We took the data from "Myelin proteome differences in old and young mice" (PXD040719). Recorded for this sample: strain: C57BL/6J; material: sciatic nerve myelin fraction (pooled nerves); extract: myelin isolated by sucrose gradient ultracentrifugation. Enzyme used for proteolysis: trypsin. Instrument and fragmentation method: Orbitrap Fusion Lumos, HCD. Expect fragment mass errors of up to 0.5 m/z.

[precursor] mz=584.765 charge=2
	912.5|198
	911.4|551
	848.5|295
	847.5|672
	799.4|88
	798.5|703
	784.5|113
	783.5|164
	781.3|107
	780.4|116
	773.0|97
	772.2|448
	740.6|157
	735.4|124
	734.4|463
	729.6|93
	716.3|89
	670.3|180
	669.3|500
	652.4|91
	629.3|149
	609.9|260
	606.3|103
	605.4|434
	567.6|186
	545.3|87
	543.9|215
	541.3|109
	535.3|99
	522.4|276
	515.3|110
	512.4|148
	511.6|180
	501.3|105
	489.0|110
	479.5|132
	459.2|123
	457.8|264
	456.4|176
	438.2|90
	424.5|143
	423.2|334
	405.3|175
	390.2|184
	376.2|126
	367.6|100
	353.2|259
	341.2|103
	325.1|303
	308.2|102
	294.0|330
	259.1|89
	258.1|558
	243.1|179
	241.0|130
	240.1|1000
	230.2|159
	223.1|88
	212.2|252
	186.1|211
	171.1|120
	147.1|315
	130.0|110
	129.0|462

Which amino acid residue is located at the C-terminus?
The residue is lysine (K).

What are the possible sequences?
#1 EQLEM(ox)VEM(ox)K | 99%

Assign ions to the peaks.
| m/z | ion |
|---|---|
| 147.1 | y1 |
| 294.0 | y2 |
| 423.2 | y3 |
| 522.4 | y4 |
| 669.3 | y5 |
| 798.5 | y6 |
| 911.4 | y7 |
| 456.4 | y7++ |
| 258.1 | b2 |
| 780.4 | y6-H2O |
| 240.1 | b2-H2O |
| 353.2 | b3-H2O |
| 629.3 | b5-H2O |
| 670.3 | y5 13C |
| 799.4 | y6 13C |
| 912.5 | y7 13C |

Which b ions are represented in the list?
b2.